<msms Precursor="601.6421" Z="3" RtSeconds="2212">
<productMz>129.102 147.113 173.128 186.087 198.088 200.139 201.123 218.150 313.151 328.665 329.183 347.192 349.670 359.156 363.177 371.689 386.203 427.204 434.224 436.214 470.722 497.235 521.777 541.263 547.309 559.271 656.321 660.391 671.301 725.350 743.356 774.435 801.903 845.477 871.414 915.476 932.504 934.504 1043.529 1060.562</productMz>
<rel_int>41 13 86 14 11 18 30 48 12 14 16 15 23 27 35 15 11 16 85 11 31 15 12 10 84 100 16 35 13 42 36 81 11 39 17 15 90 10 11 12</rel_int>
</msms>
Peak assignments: 147.113 -> y1 | 218.150 -> y2 | 347.192 -> y3 | 434.224 -> y4 | 547.309 -> y5 | 660.391 -> y6 | 774.435 -> y7 | 845.477 -> y8 | 932.504 -> y9 | 1060.562 -> y10 | 801.903 -> y15++ | 201.123 -> b2 | 559.271 -> b5 | 656.321 -> b6 | 328.665 -> b6++ | 743.356 -> b7 | 871.414 -> b8 | 436.214 -> b8++ | 129.102 -> y1-H2O | 200.139 -> y2-H2O | 329.183 -> y3-H2O | 915.476 -> y9-NH3 | 1043.529 -> y10-NH3 | 521.777 -> y10-H2O++ | 541.263 -> b5-H2O | 725.350 -> b7-H2O | 363.177 -> b7-H2O++ | 427.204 -> b8-H2O++ | 470.722 -> b9-H2O++ | 173.128 -> a2 | 186.087 -> internal AN | 313.151 -> internal PSQ | 359.156 -> internal KDD | 386.203 -> internal SANL
Assignment: SLKDDPSQSANLLSEAK
Reliability: very strong
Alternatives: nothing close
Modified residues: none
Molecular formula: C75H127N21O30
Precursor mass error: -0.7 ppm
Share of listed intensity explained: 93%
Bond coverage: 13 of 16
Observed mass: 1801.904 Da
Cleavage: one end was not made by the enzyme
Order taken from the database: S1-L2, K3-D5

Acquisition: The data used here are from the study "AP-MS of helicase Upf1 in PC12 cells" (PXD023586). The sample was digested using trypsin. Run on Q Exactive, fragmented with HCD.